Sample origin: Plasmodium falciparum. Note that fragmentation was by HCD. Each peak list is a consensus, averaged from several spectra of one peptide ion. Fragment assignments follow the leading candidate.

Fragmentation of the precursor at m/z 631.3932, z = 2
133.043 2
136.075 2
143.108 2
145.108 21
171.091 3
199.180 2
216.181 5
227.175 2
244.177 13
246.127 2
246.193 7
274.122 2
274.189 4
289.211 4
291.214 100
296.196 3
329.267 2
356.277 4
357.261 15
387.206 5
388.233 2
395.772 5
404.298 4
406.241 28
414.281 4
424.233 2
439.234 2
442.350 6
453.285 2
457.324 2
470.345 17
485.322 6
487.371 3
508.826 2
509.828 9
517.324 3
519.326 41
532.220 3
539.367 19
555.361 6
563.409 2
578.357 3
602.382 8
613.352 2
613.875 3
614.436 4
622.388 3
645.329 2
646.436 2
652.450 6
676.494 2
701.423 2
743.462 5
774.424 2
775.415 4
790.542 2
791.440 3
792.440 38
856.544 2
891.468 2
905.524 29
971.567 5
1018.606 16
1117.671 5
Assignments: y1 291.214, y2 406.241, y3 519.326, y5 792.440, y6 905.524, y7 1018.606, b1 244.177, b2 357.261, b3 470.345, b5 743.462, b6 856.544, b7 971.567, y1-NH3 274.189, y2-H2O 388.233, y5-H2O 774.424, y5-NH3 775.415, a1 216.181, a2 329.267, a3 442.350, prec-H2O 2+ 622.388, int. IL-CO 199.180, int. IL 227.175, int. LC(cam)-CO 246.127, int. LC(cam) 274.122, int. ILC(cam) 387.206, imm. C(cam) 133.043, intact tag 145.108
Ranking:
1) (itraq4)-VILC(cam)LLDK(itraq4): very strong, 99%
Elemental formula: C52[13C]6H104N12[15N]2O14S; Intensity explained: 72%; Order not fixed by the main ion series: C4-L5